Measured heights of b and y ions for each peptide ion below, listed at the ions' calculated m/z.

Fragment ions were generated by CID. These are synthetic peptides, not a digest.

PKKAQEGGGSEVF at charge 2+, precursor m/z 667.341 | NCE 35
226.155 3 b2
265.155 2 y2
354.250 2 b3
425.287 2 b4
470.746 2 b10(2+)
481.229 1 y4
535.267 25 b11(2+)
553.346 6 b5
554.767 3 y11(2+)
584.801 100 b12(2+)
595.272 1 y6
618.815 9 y12(2+)
652.294 5 y7
682.388 9 b6
739.410 2 b7
781.336 3 y8
796.431 3 b8
853.453 2 b9
909.395 2 y9
940.485 2 b10
980.432 2 y10
1069.527 6 b11
1108.527 7 y11
1168.596 2 b12

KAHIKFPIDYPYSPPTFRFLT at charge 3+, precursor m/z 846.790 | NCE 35
337.198 2 b3
441.248 4 y7(2+)
450.282 8 b4
468.295 2 b8(2+)
489.774 33 y8(2+)
525.808 22 b9(2+)
533.290 3 y9(2+)
536.319 4 y4
578.377 3 b5
607.340 24 b10(2+)
655.866 15 b11(2+)
663.348 29 y11(2+)
683.388 3 y5
725.446 7 b6
737.398 34 b12(2+)
744.880 23 y12(2+)
780.914 100 b13(2+)
784.435 5 y6
802.393 2 y13(2+)
822.498 2 b7
829.440 6 b14(2+)
877.967 1 b15(2+)
881.488 22 y7
907.462 9 y15(2+)
928.491 2 b16(2+)
935.583 4 b8
978.541 94 y8
980.996 17 y16(2+)
1002.025 4 b17(2+)
1045.043 7 y17(2+)
1050.609 16 b9
1065.573 35 y9
1080.075 3 b18(2+)
1101.585 5 y18(2+)
1153.610 6 b19(2+)
1170.115 3 y19(2+)
1205.633 6 y20(2+)
1210.152 6 b20(2+)
1213.673 29 b10
1228.636 11 y10
1325.689 19 y11
1473.789 3 b12
1488.752 6 y12
1560.821 7 b13

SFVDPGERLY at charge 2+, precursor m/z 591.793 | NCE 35
182.081 3 y1
235.108 38 b2
295.165 2 y2
334.176 18 b3
367.695 20 y6(2+)
425.209 3 y7(2+)
444.714 2 b8(2+)
449.203 43 b4
451.266 6 y3
474.743 19 y8(2+)
501.256 26 b9(2+)
546.256 2 b5
548.277 2 y9(2+)
580.309 2 y4
637.330 4 y5
732.320 4 b7
734.383 100 y6
849.410 61 y7
888.421 4 b8
948.479 31 y8
1001.505 11 b9

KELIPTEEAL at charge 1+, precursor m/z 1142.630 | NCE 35
371.229 1 b3
484.313 11 b4
581.366 1 b5
659.325 100 y6
682.413 3 b6
772.409 11 y7
811.456 19 b7
885.493 3 y8
940.499 33 b8
1011.536 44 b9
1014.535 2 y9

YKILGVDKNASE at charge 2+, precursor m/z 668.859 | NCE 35
235.092 8 y2
292.166 32 b2
306.130 1 y3
332.151 2 y6(2+)
337.715 2 b6(2+)
381.685 1 y7(2+)
395.229 2 b7(2+)
405.250 42 b3
410.196 3 y8(2+)
420.173 5 y4
459.276 2 b8(2+)
466.738 5 y9(2+)
516.298 14 b9(2+)
518.334 46 b4
523.280 5 y10(2+)
548.267 35 y5
551.816 64 b10(2+)
575.355 13 b5
587.327 24 y11(2+)
595.332 78 b11(2+)
663.294 3 y6
674.424 16 b6
762.363 20 y7
789.451 28 b7
819.384 100 y8
917.545 9 b8
932.468 79 y9
1031.588 4 b9
1045.552 73 y10
1102.625 21 b10
1189.658 7 b11

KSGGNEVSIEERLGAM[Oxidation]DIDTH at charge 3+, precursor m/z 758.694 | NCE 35
257.124 11 y2
372.151 3 y3
485.235 7 y4
572.774 1 y10(2+)
573.263 4 b6
600.262 2 y5
637.296 9 y11(2+)
643.820 4 b12(2+)
672.331 3 b7
700.362 2 b13(2+)
701.817 2 y12(2+)
728.873 3 b14(2+)
747.298 10 y6
764.392 1 b15(2+)
801.875 3 y14(2+)
837.909 2 b16(2+)
851.409 7 y15(2+)
872.447 2 b9
875.356 3 y8
895.423 15 b17(2+)
915.931 1 y16(2+)
951.965 9 b18(2+)
988.440 2 y9
1001.490 16 b10
1009.478 100 b19(2+)
1029.974 14 y19(2+)
1060.002 32 b20(2+)
1073.490 53 y20(2+)
1130.532 2 b11

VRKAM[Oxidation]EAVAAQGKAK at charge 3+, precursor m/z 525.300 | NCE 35
218.150 4 y2
256.177 4 b2
301.676 6 b5(2+)
337.203 12 y7(2+)
346.245 3 y3
366.197 6 b6(2+)
384.272 3 b3
386.737 6 y8(2+)
401.716 42 b7(2+)
403.266 19 y4
422.256 3 y9(2+)
451.250 60 b8(2+)
455.309 9 b4
486.768 15 b9(2+)
531.325 12 y5
586.316 9 b11(2+)
602.344 57 b5
614.827 4 b12(2+)
659.861 4 y13(2+)
673.399 100 y7
678.874 10 b13(2+)
714.393 21 b14(2+)
731.387 6 b6
737.912 3 y14(2+)
772.468 36 y8
802.424 10 b7
843.505 4 y9
901.492 7 b8
972.530 3 b9
1043.567 1 b10

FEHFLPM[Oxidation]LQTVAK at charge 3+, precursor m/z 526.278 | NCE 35
218.150 5 y2
317.218 3 y3
330.208 5 y6(2+)
386.195 19 b6(2+)
403.726 11 y7(2+)
414.177 11 b3
418.266 24 y4
459.713 100 b7(2+)
508.794 24 y9(2+)
516.255 22 b8(2+)
546.325 32 y5
561.246 8 b4
580.284 22 b9(2+)
582.328 8 y10(2+)
630.808 8 b10(2+)
650.858 14 y11(2+)
659.409 68 y6
674.330 84 b5
680.342 14 b11(2+)
715.860 19 b12(2+)
771.382 3 b6
806.444 11 y7
903.497 8 y8
918.418 11 b7

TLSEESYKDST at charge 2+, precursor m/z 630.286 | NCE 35
215.139 9 b2
302.171 2 b3
431.214 4 b4
450.219 13 y4
523.220 9 y9(2+)
527.240 7 b9(2+)
560.256 7 b5
570.756 45 b10(2+)
579.762 4 y10(2+)
613.283 100 y5
647.288 2 b6
700.315 16 y6
810.352 5 b7
829.357 13 y7
938.447 7 b8
958.400 7 y8
1045.432 44 y9
1053.474 11 b9
1140.505 13 b10

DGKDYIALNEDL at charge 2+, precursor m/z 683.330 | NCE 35
247.129 5 y2
301.151 2 b3
376.171 4 y3
416.178 7 b4
490.214 44 y4
495.748 2 b9(2+)
560.269 8 b10(2+)
579.241 14 b5
597.306 2 y10(2+)
603.298 24 y5
617.783 21 b11(2+)
625.817 5 y11(2+)
674.336 52 y6
692.325 57 b6
763.362 39 b7
787.420 13 y7
876.446 100 b8
950.483 4 y8
990.489 15 b9
1065.510 3 y9
1119.532 14 b10
1234.559 5 b11

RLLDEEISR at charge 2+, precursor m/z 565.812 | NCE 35
175.119 5 y1
262.151 2 y2
270.192 2 b2
375.235 22 y3
383.277 5 b3
478.756 2 b8(2+)
487.761 1 y8(2+)
498.303 100 b4
504.278 17 y4
627.346 12 b5
633.320 86 y5
748.347 7 y6
756.389 28 b6
861.431 8 y7
869.473 13 b7
956.505 9 b8
974.515 14 y8